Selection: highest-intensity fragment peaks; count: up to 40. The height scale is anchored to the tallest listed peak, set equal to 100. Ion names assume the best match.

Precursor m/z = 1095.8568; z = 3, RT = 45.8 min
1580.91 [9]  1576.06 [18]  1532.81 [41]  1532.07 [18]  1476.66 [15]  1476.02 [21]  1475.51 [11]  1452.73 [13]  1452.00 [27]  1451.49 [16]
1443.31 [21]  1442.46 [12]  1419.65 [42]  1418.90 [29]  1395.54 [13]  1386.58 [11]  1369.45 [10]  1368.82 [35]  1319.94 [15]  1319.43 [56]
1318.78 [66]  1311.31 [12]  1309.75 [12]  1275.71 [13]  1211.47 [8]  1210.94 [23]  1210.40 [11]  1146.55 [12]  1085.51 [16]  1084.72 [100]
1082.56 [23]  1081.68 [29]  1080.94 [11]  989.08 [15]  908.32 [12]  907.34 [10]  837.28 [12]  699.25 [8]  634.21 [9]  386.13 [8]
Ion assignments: 386.13 is y3 | 699.25 is y6 | 907.34 is y8 or b16^2 | 989.08 is b17^2 | 1080.94 is y19^2 | 1210.40 is y21^2 | 1309.75 is y12
Assignment: HSILTVSEEEWNTGETYTCVVAHEALPNR - strong
Mods: none; Theoretical neutral mass: 3284.5408 Da; Intensity explained: 9%; Backbone bonds with an ion: 5 of 28; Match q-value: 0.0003; Protein match: Immunoglobulin heavy constant mu (IGHM, P01871); Residues: 395-423; Residues whose order the peaks leave open: H1-E8, W11-Y17, T18-H23, E24-L26, P27-R29

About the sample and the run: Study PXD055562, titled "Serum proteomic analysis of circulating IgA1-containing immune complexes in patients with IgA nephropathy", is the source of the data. Biological source: Homo sapiens. Digest: trypsin. The instrument was LTQ Orbitrap Velos. Fragment tolerance: 0.5 m/z.